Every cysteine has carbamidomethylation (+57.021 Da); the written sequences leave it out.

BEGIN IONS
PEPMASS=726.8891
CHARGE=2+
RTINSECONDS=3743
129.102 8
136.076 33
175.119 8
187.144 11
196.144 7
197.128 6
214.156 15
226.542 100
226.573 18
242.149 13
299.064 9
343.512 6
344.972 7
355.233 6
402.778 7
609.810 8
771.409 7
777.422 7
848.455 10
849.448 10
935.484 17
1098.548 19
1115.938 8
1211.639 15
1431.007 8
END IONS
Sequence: QLLYSASLDSSIR (99%)
Formula: C63H105N17O22
Monoisotopic mass: 1451.7620 Da
Precursor mass error: +1.1 ppm
Intensity explained: 39%
Order not fixed by the main ion series: Q1-L2, S7-I12
Labelled peaks: 136.076 (imm(Y)); 1098.548 (y10); 935.484 (y9); 214.156 (a2); 1211.639 (y11); 242.149 (b2); 848.455 (y8); 175.119 (y1); 777.422 (y7); 355.233 (b3)

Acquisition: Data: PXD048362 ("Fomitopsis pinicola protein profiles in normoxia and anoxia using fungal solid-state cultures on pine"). Organism(s): Fomitopsis pinicola. Digestion: trypsin. The instrument used was Orbitrap Exploris 480.